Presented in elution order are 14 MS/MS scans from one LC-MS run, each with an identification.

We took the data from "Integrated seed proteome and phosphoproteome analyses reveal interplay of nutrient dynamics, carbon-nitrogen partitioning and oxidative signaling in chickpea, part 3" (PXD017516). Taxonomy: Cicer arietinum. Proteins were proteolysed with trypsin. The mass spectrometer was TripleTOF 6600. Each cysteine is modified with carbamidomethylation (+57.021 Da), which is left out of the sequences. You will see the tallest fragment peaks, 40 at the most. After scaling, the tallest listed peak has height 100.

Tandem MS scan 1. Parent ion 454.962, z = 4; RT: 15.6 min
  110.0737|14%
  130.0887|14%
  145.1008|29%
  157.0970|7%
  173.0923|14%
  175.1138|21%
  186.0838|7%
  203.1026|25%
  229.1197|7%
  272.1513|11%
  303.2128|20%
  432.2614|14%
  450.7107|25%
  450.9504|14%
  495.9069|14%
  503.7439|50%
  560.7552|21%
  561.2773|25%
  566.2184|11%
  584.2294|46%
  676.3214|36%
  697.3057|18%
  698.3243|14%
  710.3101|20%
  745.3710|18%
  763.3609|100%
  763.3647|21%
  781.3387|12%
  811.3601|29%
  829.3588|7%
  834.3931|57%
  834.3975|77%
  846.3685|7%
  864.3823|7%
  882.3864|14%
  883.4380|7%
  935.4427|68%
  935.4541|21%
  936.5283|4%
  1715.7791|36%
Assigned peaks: 110.0737 imm. H, 173.0923 AT internal, 203.1026 b2, 229.1197 DL internal, 272.1513 y4-H2O²⁺, 303.2128 y2, 432.2614 y3, 450.7107 parent-NH3⁴⁺, 495.9069 y13³⁺, 503.7439 y9²⁺, 560.7552 y10²⁺, 566.2184 b5-H2O, 584.2294 b5, 676.3214 y5, 697.3057 b6, 763.3609 y6, 811.3601 b7, 834.3931 y7, 864.3823 b8-H2O, 882.3864 b8, 935.4427 y8, 1715.7791 y15
Peptide call: TTEHDLNATASDEEKR [confident]
Formula: C72H117N23O32; Matched intensity: 66%; Cleavages seen: 12 of 15

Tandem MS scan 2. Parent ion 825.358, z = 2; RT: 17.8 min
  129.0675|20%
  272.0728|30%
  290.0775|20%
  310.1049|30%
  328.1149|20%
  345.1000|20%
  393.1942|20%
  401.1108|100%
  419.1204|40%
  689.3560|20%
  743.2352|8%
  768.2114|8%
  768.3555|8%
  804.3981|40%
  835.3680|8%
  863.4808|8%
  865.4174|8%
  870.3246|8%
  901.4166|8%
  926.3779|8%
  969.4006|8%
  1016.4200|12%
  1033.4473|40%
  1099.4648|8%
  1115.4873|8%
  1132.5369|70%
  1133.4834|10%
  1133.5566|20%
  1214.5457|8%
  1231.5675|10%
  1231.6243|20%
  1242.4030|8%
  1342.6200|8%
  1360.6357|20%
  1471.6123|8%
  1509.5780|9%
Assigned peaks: 272.0728 b2-H2O, 290.0775 b2, 345.1000 NDD internal, 401.1108 b3-H2O, 419.1204 b3, 689.3560 y6, 804.3981 y7, 901.4166 y8-H2O, 1016.4200 y9-NH3, 1033.4473 y9, 1115.4873 y10-NH3, 1132.5369 y10, 1214.5457 y11-NH3, 1231.5675 y11, 1342.6200 y12-H2O, 1360.6357 y12
Peptide call: ECEVVNDDNNSNIK [probable]
Formula: C64H104N20O29S; Matched intensity: 65%; Cleavages seen: 6 of 13

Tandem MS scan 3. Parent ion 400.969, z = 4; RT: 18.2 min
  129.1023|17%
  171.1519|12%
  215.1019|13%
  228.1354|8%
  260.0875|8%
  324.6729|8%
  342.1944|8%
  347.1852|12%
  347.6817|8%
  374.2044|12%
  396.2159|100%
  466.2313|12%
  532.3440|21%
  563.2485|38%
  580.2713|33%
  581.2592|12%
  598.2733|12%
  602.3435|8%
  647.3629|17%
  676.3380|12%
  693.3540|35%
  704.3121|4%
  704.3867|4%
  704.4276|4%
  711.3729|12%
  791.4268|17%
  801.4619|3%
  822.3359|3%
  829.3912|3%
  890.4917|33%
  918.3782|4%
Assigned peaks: 129.1023 y1-H2O, 228.1354 NL internal, 260.0875 SGD internal, 347.1852 b6-H2O²⁺, 396.2159 y8²⁺, 466.2313 b4-H2O, 532.3440 y5, 580.2713 b5-H2O, 581.2592 b5-NH3, 598.2733 b5, 647.3629 y6, 693.3540 b6-H2O, 704.3867 y7, 711.3729 b6, 791.4268 y8, 890.4917 y9
Peptide call: EKPENLVSGDGSLKK [probable]
Formula: C68H117N19O25; Matched intensity: 71%; Cleavages seen: 6 of 14

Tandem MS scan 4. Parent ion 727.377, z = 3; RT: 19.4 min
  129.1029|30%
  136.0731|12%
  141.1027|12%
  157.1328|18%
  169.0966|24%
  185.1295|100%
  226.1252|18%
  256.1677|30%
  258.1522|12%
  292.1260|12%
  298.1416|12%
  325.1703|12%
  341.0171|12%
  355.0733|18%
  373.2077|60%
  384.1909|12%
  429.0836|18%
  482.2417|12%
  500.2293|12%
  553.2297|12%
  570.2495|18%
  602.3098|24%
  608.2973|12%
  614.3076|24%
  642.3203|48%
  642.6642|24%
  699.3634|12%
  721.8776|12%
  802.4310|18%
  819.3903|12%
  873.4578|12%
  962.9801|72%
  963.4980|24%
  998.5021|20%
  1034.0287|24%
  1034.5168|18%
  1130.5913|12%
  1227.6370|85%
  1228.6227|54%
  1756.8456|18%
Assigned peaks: 129.1029 y1-H2O, 141.1027 AP-CO internal, 157.1328 a2, 169.0966 AP internal, 185.1295 b2, 256.1677 b3, 298.1416 PAE internal, 373.2077 y3, 570.2495 PAESNA internal, 602.3098 y5, 614.3076 y12²⁺, 642.3203 y19³⁺, 802.4310 y7, 873.4578 y8, 962.9801 y19²⁺, 998.5021 y20²⁺, 1034.0287 y21²⁺, 1130.5913 y11, 1227.6370 y12, 1756.8456 y17
Peptide call: LAAPAESNAKPGEAATVTQPEK [probable]
Formula: C93H154N26O34; Matched intensity: 67%; Cleavages seen: 10 of 21

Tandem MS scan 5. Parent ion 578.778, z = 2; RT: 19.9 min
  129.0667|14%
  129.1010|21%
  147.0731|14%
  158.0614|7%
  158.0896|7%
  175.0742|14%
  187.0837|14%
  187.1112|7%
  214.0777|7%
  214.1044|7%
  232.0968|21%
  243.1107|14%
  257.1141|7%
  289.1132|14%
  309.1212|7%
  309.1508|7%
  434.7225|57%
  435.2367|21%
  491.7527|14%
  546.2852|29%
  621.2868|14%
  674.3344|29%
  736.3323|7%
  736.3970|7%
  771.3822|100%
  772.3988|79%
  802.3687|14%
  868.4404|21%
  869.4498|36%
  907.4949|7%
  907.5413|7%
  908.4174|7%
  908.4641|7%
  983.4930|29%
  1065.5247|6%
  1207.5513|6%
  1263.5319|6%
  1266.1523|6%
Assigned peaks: 158.0896 y1-NH3, 175.0742 b2, 232.0968 b3, 289.1132 b4, 434.7225 y7²⁺, 491.7527 y9²⁺, 546.2852 y4, 674.3344 y5, 771.3822 y6, 868.4404 y7
Peptide call: SSGGPPQWGQR [confident]
Formula: C49H73N17O16; Matched intensity: 44%; Cleavages seen: 6 of 10

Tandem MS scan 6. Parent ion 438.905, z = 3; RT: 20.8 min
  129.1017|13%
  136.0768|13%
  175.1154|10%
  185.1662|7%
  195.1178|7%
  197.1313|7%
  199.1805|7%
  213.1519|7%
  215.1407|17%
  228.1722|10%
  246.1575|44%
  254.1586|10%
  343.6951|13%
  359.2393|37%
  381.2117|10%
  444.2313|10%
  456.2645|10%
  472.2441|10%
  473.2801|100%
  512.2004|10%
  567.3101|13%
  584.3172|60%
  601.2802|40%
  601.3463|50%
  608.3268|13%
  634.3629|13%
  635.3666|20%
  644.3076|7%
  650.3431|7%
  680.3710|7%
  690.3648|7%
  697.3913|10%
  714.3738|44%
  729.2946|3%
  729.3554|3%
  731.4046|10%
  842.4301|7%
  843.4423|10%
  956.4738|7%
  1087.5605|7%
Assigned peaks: 228.1722 b2, 246.1575 y2, 359.2393 y3, 456.2645 y4-NH3, 472.2441 b4, 473.2801 y4, 584.3172 y5-NH3, 601.2802 b5, 601.3463 y5, 608.3268 y10²⁺, 714.3738 b6, 842.4301 b7, 956.4738 b8, 1087.5605 y9
Peptide call: VKDEELQNLAR [confident]
Formula: C55H95N17O20; Matched intensity: 64%; Cleavages seen: 8 of 10

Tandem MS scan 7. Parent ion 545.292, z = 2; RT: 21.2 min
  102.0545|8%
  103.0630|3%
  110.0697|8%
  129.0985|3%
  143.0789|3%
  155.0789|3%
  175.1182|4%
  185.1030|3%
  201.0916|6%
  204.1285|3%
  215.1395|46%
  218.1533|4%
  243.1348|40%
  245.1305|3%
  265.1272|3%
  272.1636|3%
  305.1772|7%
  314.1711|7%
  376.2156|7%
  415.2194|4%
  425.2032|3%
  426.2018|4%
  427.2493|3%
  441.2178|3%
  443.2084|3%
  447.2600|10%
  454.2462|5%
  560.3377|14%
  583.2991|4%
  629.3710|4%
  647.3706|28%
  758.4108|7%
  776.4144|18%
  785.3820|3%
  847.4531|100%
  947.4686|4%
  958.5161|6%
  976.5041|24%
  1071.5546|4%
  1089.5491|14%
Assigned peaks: 102.0545 imm. E, 215.1395 a2, 218.1533 y2, 243.1348 b2, 272.1636 y6-NH3²⁺, 305.1772 y3, 314.1711 b3, 376.2156 y4, 415.2194 y9-H2O²⁺, 425.2032 b4-H2O, 443.2084 b4, 447.2600 y5, 560.3377 y6, 629.3710 y7-H2O, 647.3706 y7, 758.4108 y8-H2O, 776.4144 y8, 847.4531 y9, 976.5041 y10
Peptide call: LEAESLAASAK [confident]
Formula: C46H80N12O18; Matched intensity: 79%; Cleavages seen: 9 of 10

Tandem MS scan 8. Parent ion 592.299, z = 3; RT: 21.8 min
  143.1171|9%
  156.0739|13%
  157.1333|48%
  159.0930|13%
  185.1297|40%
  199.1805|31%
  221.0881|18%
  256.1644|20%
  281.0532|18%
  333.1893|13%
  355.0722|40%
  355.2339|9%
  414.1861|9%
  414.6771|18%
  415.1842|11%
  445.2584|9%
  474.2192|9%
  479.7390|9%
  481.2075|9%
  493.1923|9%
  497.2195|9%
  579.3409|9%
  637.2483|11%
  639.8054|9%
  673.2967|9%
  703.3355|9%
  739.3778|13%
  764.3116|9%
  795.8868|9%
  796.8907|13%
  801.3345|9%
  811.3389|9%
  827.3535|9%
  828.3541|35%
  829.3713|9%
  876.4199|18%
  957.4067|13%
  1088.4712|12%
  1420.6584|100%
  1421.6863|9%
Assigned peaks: 157.1333 a2, 159.0930 imm. W, 185.1297 b2, 256.1644 b3, 333.1893 y2, 355.2339 b4, 739.3778 y6, 795.8868 y15²⁺, 1420.6584 y13
Peptide call: IAAVSGSGQQHGSVYWK [probable]
Formula: C79H119N23O24; Matched intensity: 39%; Cleavages seen: 5 of 16

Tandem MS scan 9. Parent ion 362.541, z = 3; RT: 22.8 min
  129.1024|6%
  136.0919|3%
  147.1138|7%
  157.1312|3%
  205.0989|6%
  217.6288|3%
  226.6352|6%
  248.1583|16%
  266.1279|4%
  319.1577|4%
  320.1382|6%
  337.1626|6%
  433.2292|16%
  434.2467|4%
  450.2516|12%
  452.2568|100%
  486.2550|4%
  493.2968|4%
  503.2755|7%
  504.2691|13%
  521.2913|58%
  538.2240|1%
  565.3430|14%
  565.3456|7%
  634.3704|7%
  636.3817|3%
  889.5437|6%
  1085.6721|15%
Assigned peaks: 129.1024 y1-H2O, 147.1138 y1, 205.0989 GF internal, 217.6288 y4-H2O²⁺, 226.6352 y4²⁺, 248.1583 y2, 266.1279 b2, 319.1577 b3-H2O, 320.1382 b3-NH3, 337.1626 b3, 433.2292 b4-NH3, 434.2467 y4-H2O, 450.2516 b4, 452.2568 y4, 493.2968 a5, 503.2755 b5-H2O, 504.2691 b5-NH3, 521.2913 b5, 565.3430 y5, 634.3704 b6, 636.3817 y6
Peptide call: QHALAIGFTK [confident]
Formula: C50H80N14O13; Matched intensity: 88%; Cleavages seen: 7 of 9

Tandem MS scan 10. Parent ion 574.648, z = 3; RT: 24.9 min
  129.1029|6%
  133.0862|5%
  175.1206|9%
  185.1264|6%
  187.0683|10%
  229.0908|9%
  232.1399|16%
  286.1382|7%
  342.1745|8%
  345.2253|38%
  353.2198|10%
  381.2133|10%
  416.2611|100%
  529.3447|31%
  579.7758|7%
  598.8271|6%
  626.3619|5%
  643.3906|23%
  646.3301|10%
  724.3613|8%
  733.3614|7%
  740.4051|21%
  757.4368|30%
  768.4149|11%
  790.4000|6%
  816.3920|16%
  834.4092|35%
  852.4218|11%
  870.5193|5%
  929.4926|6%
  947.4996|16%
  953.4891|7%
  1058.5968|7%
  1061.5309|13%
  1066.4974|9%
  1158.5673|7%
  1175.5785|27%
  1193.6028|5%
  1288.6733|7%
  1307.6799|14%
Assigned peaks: 175.1206 y1, 187.0683 b2, 232.1399 y2, 286.1382 b3, 345.2253 y3, 381.2133 b4-H2O, 416.2611 y4, 529.3447 y5, 626.3619 y6-NH3, 643.3906 y6, 646.3301 b6-H2O, 733.3614 b7-H2O, 740.4051 y7-NH3, 757.4368 y7, 834.4092 b8-H2O, 852.4218 b8, 870.5193 y8, 947.4996 b9-H2O, 1058.5968 y10, 1061.5309 b10-H2O, 1175.5785 b11-H2O, 1193.6028 b11, 1288.6733 b12-H2O
Peptide call: EGVIQHSTINNLAIGR [confident]
Formula: C73H124N24O24; Matched intensity: 76%; Cleavages seen: 11 of 15

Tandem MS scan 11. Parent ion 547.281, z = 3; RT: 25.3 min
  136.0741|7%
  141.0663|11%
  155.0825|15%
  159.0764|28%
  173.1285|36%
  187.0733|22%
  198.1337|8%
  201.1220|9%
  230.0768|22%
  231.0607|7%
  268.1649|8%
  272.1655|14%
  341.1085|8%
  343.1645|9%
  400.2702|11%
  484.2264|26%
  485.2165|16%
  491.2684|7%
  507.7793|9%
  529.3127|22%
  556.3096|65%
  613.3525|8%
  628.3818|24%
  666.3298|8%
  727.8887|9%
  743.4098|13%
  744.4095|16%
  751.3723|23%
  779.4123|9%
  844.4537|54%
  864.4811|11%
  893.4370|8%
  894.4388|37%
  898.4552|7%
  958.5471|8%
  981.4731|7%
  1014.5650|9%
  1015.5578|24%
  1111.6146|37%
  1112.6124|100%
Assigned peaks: 159.0764 a2, 187.0733 b2, 268.1649 LPG internal, 343.1645 NDL internal, 400.2702 y3, 507.7793 y9²⁺, 529.3127 y4, 556.3096 y10²⁺, 628.3818 y5, 743.4098 y6, 844.4537 y7, 1014.5650 y9, 1111.6146 y10
Peptide call: GENDLPGLTDVEKPR [confident]
Formula: C69H114N20O26; Matched intensity: 41%; Cleavages seen: 8 of 14

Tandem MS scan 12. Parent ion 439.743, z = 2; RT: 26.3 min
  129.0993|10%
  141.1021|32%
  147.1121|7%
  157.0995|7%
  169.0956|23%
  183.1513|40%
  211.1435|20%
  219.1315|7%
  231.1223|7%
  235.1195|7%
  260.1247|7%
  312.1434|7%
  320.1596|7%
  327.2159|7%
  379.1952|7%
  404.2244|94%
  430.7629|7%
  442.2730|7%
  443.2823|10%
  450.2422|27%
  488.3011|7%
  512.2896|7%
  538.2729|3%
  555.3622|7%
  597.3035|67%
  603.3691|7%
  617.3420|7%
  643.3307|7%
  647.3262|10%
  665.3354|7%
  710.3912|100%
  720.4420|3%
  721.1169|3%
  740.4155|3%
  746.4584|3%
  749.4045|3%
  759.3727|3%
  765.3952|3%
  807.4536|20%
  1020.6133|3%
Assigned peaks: 141.1021 a2, 147.1121 y1, 169.0956 b2, 211.1435 PL internal, 320.1596 FAT internal, 379.1952 y3, 404.2244 y7²⁺, 450.2422 y4, 597.3035 y5, 710.3912 y6, 807.4536 y7
Peptide call: APLFATMK [confident]
Formula: C41H67N9O10S; Matched intensity: 67%; Cleavages seen: 6 of 7

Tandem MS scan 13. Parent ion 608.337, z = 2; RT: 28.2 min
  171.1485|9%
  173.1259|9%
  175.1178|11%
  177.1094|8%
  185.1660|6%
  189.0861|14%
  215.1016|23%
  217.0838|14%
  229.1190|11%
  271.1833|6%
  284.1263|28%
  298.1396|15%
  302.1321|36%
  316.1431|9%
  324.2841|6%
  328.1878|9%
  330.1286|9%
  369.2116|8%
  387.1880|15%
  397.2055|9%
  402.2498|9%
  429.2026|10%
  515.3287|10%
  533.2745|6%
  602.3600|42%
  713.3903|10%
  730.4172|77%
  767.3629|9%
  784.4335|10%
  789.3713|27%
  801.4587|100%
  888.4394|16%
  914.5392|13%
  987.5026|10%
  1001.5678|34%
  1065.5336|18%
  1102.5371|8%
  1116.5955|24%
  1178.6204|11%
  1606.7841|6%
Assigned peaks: 175.1178 y1, 215.1016 b2, 284.1263 b3-H2O, 302.1321 b3, 387.1880 DSLA internal, 397.2055 b4-H2O, 402.2498 y3, 515.3287 y4, 602.3600 y5, 713.3903 y6-NH3, 730.4172 y6, 784.4335 y7-NH3, 801.4587 y7, 914.5392 y8, 1001.5678 y9, 1116.5955 y10
Peptide call: VDSLAQSLNIR [confident]
Formula: C51H90N16O18; Matched intensity: 64%; Cleavages seen: 9 of 10

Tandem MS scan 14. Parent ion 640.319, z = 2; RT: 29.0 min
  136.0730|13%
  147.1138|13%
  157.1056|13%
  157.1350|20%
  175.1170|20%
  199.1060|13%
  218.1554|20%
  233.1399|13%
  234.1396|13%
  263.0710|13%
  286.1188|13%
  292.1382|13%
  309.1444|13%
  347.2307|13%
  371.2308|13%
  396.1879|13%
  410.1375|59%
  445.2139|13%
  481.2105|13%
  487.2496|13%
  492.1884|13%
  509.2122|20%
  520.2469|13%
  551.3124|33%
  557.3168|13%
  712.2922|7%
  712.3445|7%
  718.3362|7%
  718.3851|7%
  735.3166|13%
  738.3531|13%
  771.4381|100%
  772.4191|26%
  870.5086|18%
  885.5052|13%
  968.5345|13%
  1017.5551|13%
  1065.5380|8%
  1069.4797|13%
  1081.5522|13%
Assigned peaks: 175.1170 y1, 263.0710 b2, 371.2308 VSAI internal, 410.1375 b3, 481.2105 a4, 509.2122 b4, 771.4381 y7, 870.5086 y8, 1017.5551 y9
Peptide call: M[+15.9949]DFVPEVSAIR [probable]
Formula: C56H90N14O18S; Matched intensity: 39%; Cleavages seen: 4 of 10